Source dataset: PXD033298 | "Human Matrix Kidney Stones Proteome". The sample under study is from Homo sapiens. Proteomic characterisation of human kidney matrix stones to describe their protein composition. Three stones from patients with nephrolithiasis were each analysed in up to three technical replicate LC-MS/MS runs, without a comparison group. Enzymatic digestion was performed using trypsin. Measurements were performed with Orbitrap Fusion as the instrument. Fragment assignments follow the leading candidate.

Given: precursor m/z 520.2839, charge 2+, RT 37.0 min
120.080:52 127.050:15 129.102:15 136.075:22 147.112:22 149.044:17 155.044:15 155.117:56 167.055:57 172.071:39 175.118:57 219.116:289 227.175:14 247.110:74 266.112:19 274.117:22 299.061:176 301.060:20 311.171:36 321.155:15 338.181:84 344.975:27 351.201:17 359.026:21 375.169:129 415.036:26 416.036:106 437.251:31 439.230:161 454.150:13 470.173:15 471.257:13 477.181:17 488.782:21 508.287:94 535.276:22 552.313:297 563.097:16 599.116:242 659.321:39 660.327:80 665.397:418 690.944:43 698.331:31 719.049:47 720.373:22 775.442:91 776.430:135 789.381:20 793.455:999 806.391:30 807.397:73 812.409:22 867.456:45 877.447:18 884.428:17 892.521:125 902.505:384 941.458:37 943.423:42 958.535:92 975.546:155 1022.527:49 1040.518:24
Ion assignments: 175.118 y1+ | 338.181 y2+ | 439.230 y3+ | 552.313 y4+ | 665.397 y5+ | 793.455 y6+ | 892.521 y7+ | 247.110 b2+ | 375.169 b3+ | 321.155 y2-NH3+ | 775.442 y6-H2O+ | 776.430 y6-NH3+ | 311.171 b3-CH4SO+ | 219.116 a2+ | 227.175 internal-II | 136.075 imm(Y)
Possible sequences: {"M(ox)VQIITYR": "very strong, 99%"}
Precursor mass error: +0.0 ppm; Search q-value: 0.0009; Termini: one end was not made by the enzyme; Order taken from the database: none